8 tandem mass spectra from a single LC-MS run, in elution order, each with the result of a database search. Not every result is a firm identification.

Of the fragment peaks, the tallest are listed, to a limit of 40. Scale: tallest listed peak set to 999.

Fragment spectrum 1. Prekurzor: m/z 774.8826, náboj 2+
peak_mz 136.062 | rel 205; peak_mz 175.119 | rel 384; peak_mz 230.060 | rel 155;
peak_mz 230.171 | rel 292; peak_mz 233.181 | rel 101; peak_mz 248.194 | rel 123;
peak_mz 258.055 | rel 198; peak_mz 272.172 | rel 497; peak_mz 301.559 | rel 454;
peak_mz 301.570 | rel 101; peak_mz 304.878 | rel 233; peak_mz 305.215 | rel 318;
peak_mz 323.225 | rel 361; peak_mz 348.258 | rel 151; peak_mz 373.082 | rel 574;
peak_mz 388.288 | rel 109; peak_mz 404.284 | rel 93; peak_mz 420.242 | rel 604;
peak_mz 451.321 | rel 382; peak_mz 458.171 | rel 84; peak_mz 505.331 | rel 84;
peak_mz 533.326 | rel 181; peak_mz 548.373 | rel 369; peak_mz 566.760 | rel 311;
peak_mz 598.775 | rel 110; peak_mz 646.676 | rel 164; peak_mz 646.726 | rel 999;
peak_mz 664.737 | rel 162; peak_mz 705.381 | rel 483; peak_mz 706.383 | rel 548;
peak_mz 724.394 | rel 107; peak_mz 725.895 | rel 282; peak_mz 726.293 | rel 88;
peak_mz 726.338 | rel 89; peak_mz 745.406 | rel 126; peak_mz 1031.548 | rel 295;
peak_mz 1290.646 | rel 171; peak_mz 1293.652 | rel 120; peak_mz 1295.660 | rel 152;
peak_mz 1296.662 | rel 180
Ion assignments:
| m/z | ion |
|---|---|
| 175.119 | y1 |
| 272.172 | y2 |
| 305.215 | whole tag |
| 420.242 | b1 |
| 505.331 | a2 |
| 533.326 | b2 |
| 705.381 | y7-H3PO4 |
| 706.383 | y7-H3PO4 iso1 |
| 745.406 | b4 |
Top hit: [+304.2071]-DLPDGHAVS[+79.9663]PR via the M+1 peak
Est. probability: 0.99
Mods: a TMTpro tag on the N-terminus and phosphorylation on S9
Formula: C57[13C]7H104N17[15N]2O23P
Bonds covered: 5 of 10
Residues whose order the peaks leave open: P3-D4, G5-S9

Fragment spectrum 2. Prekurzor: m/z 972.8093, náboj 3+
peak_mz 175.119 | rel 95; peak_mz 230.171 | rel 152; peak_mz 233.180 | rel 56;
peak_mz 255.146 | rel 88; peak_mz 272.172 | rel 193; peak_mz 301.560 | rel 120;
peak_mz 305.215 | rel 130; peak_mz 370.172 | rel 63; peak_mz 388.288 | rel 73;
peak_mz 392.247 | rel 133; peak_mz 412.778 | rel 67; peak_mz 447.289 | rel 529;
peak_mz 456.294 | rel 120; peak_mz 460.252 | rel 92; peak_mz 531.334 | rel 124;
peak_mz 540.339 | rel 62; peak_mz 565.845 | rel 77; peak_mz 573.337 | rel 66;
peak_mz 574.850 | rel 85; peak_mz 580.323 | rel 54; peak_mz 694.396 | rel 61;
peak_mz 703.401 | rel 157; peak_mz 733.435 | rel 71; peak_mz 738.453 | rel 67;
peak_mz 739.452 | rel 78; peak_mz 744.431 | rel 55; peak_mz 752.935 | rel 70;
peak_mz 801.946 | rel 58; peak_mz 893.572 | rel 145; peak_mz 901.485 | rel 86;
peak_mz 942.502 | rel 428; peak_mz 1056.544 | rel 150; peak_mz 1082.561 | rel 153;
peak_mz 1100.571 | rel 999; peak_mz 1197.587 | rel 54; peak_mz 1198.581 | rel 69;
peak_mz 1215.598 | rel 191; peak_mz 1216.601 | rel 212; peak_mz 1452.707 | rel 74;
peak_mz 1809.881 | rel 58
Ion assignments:
| m/z | ion |
|---|---|
| 175.119 | y1 |
| 255.146 | y2-NH3 |
| 272.172 | y2 |
| 305.215 | whole tag |
| 370.172 | int. PGSQ |
| 392.247 | b1 |
| 412.778 | b2²⁺ |
| 447.289 | b3-H2O²⁺ |
| 456.294 | b3²⁺ |
| 460.252 | y4 |
| 531.334 | b5-H2O²⁺ |
| 540.339 | b5²⁺ |
| 573.337 | y5 |
| 574.850 | b6-H2O²⁺ |
| 893.572 | b3-H2O |
| 942.502 | y9 |
| 1082.561 | y11-H2O |
| 1100.571 | y11 |
| 1197.587 | y12-H2O |
| 1198.581 | y12-NH3 |
| 1215.598 | y12 |
| 1216.601 | y12 iso1 |
Top hit: [+304.2071]-SK[+304.2071]SPASTS[+79.9663]S[+79.9663]VN[+0.9840]GTPGSQLSTPR via the M+1 peak
Est. probability: 0.60
Could also be: [+304.2071]-SK[+304.2071]S[+79.9663]PASTSS[+79.9663]VNGTPGSQLSTPR via the M+2 peak (0.10); [+304.2071]-SK[+304.2071]S[+79.9663]PASTS[+79.9663]SVNGTPGSQLSTPR via the M+2 peak (0.10); [+304.2071]-SK[+304.2071]S[+79.9663]PAST[+79.9663]SSVNGTPGSQLSTPR via the M+2 peak (0.05)

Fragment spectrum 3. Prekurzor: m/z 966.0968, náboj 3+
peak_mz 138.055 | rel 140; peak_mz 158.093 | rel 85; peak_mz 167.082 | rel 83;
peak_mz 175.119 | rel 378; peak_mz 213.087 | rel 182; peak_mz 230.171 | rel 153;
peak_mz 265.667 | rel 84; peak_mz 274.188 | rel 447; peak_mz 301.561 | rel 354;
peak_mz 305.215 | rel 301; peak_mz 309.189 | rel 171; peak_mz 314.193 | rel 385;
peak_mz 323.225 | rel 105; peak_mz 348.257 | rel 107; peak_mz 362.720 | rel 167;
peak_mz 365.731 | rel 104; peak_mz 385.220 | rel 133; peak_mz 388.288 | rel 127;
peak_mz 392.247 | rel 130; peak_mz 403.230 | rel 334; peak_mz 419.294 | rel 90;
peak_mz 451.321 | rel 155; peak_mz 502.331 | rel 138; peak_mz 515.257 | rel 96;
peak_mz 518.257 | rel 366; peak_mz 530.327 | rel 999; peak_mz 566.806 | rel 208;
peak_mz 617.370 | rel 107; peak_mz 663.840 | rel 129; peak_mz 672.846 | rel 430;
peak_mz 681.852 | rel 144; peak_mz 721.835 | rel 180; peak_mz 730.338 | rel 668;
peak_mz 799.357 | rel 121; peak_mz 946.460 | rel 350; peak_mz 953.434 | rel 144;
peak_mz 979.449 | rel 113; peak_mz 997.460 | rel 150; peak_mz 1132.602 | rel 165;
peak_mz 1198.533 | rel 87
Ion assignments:
| m/z | ion |
|---|---|
| 158.093 | y1-NH3 |
| 175.119 | y1 |
| 213.087 | int. PD |
| 274.188 | y2 |
| 305.215 | whole tag |
| 309.189 | b3-H3PO4²⁺ |
| 365.731 | b4-H3PO4²⁺ |
| 385.220 | y3-H2O |
| 392.247 | b1 |
| 403.230 | y3 |
| 515.257 | b6²⁺ |
| 518.257 | y4 |
| 566.806 | b8-H3PO4²⁺ |
| 617.370 | b3-H3PO4 |
| 672.846 | b10-H3PO4²⁺ |
| 721.835 | b10²⁺ |
| 730.338 | y6 |
| 799.357 | y7-H3PO4 |
| 997.460 | y9-H3PO4 |
| 1132.602 | b8-H3PO4 |
Top hit: [+304.2071]-SRS[+79.9663]LSNSNPDISGTPTS[+79.9663]PDDEVR via the M+1 peak
Est. probability: 0.90
Could also be: [+304.2071]-S[+79.9663]RSLSNSNPDISGTPTS[+79.9663]PDDEVR via the M+1 peak (0.05)
Same sequence; the site is what is uncertain.
Mods: a TMTpro tag on the N-terminus, phosphorylation on S3 and phosphorylation on S17
Formula: C105[13C]7H186N32[15N]2O51P2
Bonds covered: 8 of 22
Residues whose order the peaks leave open: R2-N6, S7-D10, I11-S17, P18-D19

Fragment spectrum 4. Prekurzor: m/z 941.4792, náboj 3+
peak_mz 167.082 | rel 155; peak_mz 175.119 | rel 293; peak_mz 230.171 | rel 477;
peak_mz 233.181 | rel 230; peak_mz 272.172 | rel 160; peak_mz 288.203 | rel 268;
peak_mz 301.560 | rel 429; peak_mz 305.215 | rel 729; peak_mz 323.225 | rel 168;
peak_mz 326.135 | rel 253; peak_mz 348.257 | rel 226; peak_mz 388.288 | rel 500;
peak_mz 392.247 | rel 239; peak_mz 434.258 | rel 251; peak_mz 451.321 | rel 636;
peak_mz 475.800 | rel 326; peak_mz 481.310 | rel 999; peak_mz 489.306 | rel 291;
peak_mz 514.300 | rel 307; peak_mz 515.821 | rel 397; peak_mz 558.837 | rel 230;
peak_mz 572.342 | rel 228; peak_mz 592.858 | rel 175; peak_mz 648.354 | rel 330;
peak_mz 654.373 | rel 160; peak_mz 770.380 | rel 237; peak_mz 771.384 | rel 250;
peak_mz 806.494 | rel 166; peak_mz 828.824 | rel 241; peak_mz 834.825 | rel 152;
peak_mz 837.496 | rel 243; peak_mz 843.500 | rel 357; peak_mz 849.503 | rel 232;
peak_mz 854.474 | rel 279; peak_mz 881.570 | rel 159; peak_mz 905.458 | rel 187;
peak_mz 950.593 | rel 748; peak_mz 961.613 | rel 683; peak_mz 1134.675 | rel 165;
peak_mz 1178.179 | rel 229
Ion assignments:
| m/z | ion |
|---|---|
| 305.215 | whole tag |
| 392.247 | b1 |
| 451.321 | y1 |
| 475.800 | b4-H3PO4²⁺ |
| 481.310 | y6²⁺ |
| 515.821 | y7-H3PO4²⁺ |
| 881.570 | b3 |
| 950.593 | b4-H3PO4 |
| 961.613 | y6 |
| 1134.675 | b6-H3PO4 |
Top hit: [+304.2071]-SGK[+304.2071]S[+79.9663]PSPS[+79.9663]PTS[+79.9663]PGSLRK[+304.2071]
Est. probability: 0.45
Could also be: [+304.2071]-SGK[+304.2071]S[+79.9663]PSPSPT[+79.9663]S[+79.9663]PGSLRK[+304.2071] (0.20); [+304.2071]-SGK[+304.2071]S[+79.9663]PS[+79.9663]PSPTS[+79.9663]PGSLRK[+304.2071] (0.05)
Same sequence; the site is what is uncertain.

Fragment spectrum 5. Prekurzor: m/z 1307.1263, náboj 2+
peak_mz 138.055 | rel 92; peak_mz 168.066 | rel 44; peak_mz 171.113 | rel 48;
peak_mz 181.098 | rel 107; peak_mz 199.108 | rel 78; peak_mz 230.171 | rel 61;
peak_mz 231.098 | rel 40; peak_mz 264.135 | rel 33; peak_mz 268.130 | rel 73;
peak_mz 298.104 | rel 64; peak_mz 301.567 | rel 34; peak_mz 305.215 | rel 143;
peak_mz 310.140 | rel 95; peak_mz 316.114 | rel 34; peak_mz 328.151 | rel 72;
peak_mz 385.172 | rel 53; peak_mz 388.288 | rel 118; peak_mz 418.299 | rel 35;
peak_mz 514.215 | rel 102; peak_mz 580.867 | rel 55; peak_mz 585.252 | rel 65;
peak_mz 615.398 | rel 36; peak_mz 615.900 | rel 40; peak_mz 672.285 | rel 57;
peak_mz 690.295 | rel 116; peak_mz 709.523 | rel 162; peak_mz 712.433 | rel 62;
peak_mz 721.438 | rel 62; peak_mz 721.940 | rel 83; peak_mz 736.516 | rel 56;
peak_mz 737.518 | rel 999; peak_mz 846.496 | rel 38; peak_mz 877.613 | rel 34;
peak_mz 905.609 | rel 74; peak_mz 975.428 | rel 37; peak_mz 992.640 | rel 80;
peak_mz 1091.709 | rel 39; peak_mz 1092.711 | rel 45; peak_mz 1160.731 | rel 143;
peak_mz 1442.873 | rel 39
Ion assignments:
| m/z | ion |
|---|---|
| 171.113 | int. PT-CO |
| 181.098 | int. PT-H2O |
| 199.108 | int. PT |
| 231.098 | int. TE |
| 298.104 | int. EGE-H2O |
| 305.215 | whole tag |
| 310.140 | int. PTE-H2O |
| 316.114 | int. EGE |
| 328.151 | int. PTE |
| 385.172 | int. PTEG |
| 514.215 | int. PTEGE |
| 585.252 | int. PTEGEA |
| 672.285 | y7-H2O |
| 690.295 | y7 |
| 709.523 | a1 |
| 737.518 | b1 |
| 877.613 | a3 |
| 905.609 | b3 |
| 975.428 | y10 |
| 992.640 | b4 |
| 1091.709 | b5 |
| 1092.711 | b5 iso1 |
| 1160.731 | b6-H3PO4 |
Top hit: [+304.2071]-K[+304.2071]PASVS[+79.9663]PTT[+79.9663]PTSPTEGEAS via the M+1 peak
Est. probability: 0.70
Could also be: [+304.2071]-K[+304.2071]PASVS[+79.9663]PT[+79.9663]TPTSPTEGEAS via the M+1 peak (0.10); [+304.2071]-K[+304.2071]PASVS[+79.9663]PTTPTS[+79.9663]PTEGEAS via the M+1 peak (0.05)
Same sequence; the site is what is uncertain.

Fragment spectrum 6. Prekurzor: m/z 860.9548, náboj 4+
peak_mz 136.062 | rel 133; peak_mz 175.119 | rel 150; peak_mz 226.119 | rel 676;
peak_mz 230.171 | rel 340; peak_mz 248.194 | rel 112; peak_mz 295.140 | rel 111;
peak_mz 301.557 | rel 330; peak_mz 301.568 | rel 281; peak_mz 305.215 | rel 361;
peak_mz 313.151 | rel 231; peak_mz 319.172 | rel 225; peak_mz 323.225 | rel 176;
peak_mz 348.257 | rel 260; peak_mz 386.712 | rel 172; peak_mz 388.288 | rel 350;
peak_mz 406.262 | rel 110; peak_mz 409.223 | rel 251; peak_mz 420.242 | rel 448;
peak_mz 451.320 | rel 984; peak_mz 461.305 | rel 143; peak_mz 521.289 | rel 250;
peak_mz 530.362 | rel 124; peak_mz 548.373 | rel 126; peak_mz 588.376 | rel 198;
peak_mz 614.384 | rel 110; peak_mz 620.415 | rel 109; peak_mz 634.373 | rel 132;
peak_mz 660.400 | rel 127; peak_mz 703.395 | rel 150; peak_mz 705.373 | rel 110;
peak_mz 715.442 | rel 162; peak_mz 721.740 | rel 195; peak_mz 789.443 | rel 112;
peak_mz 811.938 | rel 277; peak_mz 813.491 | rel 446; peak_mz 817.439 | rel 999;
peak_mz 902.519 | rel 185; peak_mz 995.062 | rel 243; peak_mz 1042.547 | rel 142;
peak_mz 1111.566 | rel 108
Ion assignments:
| m/z | ion |
|---|---|
| 226.119 | int. PQ |
| 295.140 | int. PQS-H2O |
| 305.215 | whole tag |
| 313.151 | int. PQS |
| 420.242 | b1 |
| 451.320 | y1 |
| 521.289 | b2 |
| 530.362 | int. PK[+304.2071] |
| 588.376 | y2 |
| 634.373 | b3 |
| 703.395 | b4-H3PO4 |
| 715.442 | y7²⁺ |
| 813.491 | y4 |
| 817.439 | b5-H3PO4 |
| 902.519 | y10²⁺ |
| 1042.547 | b7-H3PO4 |
Top hit: [+304.2071]-DTLS[+79.9663]NPQSPQPSPYNSPK[+304.2071]PQHK[+304.2071] via the M+1 peak
Est. probability: 0.95
Mods: a TMTpro tag on the N-terminus, phosphorylation on S4, a TMTpro tag on K18 and a TMTpro tag on K22
Formula: C130[13C]21H239N34[15N]6O48P
Bonds covered: 8 of 21
Residues whose order the peaks leave open: S4-S12, P13-N15, S16-K18, P19-Q20

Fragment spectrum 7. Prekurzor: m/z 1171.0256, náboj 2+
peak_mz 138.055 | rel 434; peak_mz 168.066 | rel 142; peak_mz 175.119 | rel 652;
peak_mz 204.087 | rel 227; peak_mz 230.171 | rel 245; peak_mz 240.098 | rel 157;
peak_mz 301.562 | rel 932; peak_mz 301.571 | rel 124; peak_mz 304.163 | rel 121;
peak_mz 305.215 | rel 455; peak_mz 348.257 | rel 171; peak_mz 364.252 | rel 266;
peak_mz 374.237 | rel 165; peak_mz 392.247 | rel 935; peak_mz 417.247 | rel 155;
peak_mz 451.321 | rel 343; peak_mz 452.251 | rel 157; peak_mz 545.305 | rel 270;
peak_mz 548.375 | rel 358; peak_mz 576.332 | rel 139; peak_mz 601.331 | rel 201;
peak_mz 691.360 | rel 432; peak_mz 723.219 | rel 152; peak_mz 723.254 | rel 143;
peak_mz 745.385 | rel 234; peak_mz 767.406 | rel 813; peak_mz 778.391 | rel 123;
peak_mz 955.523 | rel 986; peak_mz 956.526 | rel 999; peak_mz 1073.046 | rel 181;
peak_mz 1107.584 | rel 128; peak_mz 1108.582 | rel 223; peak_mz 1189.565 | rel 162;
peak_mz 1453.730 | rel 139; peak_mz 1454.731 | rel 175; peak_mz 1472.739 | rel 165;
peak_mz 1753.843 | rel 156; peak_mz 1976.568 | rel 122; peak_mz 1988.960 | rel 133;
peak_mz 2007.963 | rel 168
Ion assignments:
| m/z | ion |
|---|---|
| 175.119 | y1 |
| 304.163 | y2 |
| 305.215 | whole tag |
| 364.252 | a1 |
| 392.247 | b1 |
| 417.247 | y3 |
| 545.305 | y4 |
| 576.332 | b3 |
| 691.360 | b4 |
| 745.385 | y6 |
| 778.391 | b5 |
| 955.523 | y8 |
| 956.526 | y8 iso1 |
Top hit: [+304.2071]-SPSDSS[+79.9663]TAST[+79.9663]PIAEQIER via the M+1 peak
Est. probability: 0.35
Could also be: [+304.2071]-SPSDSST[+79.9663]AST[+79.9663]PIAEQIER via the M+1 peak (0.20); [+304.2071]-SPSDSSTAS[+79.9663]T[+79.9663]PIAEQIER via the M+1 peak (0.15); [+304.2071]-SPSDSS[+79.9663]TAS[+79.9663]TPIAEQIER via the M+1 peak (0.10)
Same sequence; the site is what is uncertain.

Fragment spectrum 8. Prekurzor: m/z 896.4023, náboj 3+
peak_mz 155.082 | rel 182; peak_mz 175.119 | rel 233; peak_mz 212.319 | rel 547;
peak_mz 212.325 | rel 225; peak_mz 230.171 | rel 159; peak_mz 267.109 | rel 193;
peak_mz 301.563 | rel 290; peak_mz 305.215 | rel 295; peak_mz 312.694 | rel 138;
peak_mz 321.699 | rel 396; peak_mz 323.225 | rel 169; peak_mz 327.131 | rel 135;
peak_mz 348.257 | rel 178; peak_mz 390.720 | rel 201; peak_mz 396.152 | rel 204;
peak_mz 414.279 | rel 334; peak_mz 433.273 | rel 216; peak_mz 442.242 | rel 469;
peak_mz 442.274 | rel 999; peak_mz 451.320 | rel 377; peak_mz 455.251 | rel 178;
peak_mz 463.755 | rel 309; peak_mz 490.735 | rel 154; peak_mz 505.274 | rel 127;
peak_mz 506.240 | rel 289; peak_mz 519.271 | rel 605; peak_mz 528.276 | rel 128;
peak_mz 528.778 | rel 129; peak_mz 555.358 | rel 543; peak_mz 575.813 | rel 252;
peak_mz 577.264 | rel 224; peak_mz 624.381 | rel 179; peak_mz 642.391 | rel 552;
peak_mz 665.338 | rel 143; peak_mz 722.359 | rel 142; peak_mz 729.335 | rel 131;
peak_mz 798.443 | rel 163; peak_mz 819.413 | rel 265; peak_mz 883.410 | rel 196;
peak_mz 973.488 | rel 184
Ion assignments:
| m/z | ion |
|---|---|
| 155.082 | int. GP |
| 175.119 | y1 |
| 305.215 | whole tag |
| 312.694 | b3-H2O²⁺ |
| 321.699 | b3²⁺ |
| 327.131 | int. GDGP |
| 414.279 | a1 |
| 442.242 | y4-CH4SO |
| 442.274 | b1 |
| 463.755 | b6-H3PO4²⁺ |
| 490.735 | y10-H3PO4²⁺ |
| 506.240 | y4 |
| 528.276 | b7-H3PO4²⁺ |
| 528.778 | b7-H3PO4²⁺ iso1 |
| 555.358 | b2 |
| 577.264 | b7²⁺ |
| 624.381 | b3-H2O |
| 642.391 | b3 |
| 729.335 | y7-H3PO4 |
| 798.443 | b5-H3PO4 |
| 883.410 | y9-H3PO4 |
Top hit: [+304.2071]-HISSS[+79.9663]QELLGDGPPGPGS[+79.9663]PM[+15.9949]SR via the M+1 peak
Est. probability: 0.70
Could also be: [+304.2071]-HISS[+79.9663]SQELLGDGPPGPGS[+79.9663]PM[+15.9949]SR via the M+1 peak (0.20); [+304.2071]-HIS[+79.9663]SSQELLGDGPPGPGS[+79.9663]PM[+15.9949]SR via the M+1 peak (0.05)
Same sequence; the site is what is uncertain.

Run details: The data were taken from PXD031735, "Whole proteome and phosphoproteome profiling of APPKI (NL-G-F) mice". Sample from Mus musculus. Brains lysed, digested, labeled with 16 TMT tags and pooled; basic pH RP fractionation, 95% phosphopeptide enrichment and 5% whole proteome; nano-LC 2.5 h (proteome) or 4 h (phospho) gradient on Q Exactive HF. Conditions of this sample: material: brain. Proteolysis: trypsin. The peptide ions were fragmented by HCD; the mass spectrometer was Q Exactive HF.